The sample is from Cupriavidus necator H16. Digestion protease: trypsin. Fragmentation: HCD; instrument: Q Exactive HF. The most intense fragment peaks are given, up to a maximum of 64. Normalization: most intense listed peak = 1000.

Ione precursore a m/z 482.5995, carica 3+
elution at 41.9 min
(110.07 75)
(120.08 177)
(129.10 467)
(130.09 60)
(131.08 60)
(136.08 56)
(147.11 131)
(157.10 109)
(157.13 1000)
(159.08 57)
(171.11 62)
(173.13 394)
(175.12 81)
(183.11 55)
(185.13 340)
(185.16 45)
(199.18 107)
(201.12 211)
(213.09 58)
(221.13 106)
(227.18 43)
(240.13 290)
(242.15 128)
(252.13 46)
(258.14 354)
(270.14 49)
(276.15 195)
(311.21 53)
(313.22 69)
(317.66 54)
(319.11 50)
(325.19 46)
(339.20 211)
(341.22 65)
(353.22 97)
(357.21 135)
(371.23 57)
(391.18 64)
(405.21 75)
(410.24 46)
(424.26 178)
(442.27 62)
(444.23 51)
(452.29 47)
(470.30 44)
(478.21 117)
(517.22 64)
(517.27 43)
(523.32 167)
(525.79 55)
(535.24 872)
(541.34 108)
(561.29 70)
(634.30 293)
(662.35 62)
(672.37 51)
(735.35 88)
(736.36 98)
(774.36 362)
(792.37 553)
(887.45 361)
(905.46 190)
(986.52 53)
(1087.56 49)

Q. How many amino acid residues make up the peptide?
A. Length: 15 residues.

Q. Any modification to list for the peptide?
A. Negative.

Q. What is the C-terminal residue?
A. Lysine (K).

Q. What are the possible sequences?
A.
1. ALGVTVIGTVGSDEK 99%

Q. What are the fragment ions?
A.
147.11,y1
276.15,y2
391.18,y3
478.21,y4
535.24,y5
634.30,y6
317.66,y6(2+)
735.35,y7
792.37,y8
905.46,y9
185.13,b2
242.15,b3
341.22,b4
442.27,b5
541.34,b6
129.10,y1-H2O
130.09,y1-NH3
258.14,y2-H2O
517.22,y5-H2O
774.36,y8-H2O
887.45,y9-H2O
444.23,y9-H2O(2+)
986.52,y10-H2O
1087.56,y11-H2O
424.26,b5-H2O
523.32,b6-H2O
157.13,a2
313.22,a4
131.08,int(GT-CO)
157.10,int(GV)
159.08,int(GT)
171.11,int(LG)
173.13,int(VT-CO)
183.11,int(VT-H2O)
201.12,int(VT)
357.21,int(GVTV)
371.23,int(LGVT)

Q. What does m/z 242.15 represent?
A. Identity of m/z 242.15: b3 - the first 3 residues (ALG), charge 1+.

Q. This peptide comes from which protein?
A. Quinone oxidoreductase (H16_A0933, Q0KD42), residues 162 to 176.

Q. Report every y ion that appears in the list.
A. y1, y2, y3, y4, y5, y6, y7, y8 and y9.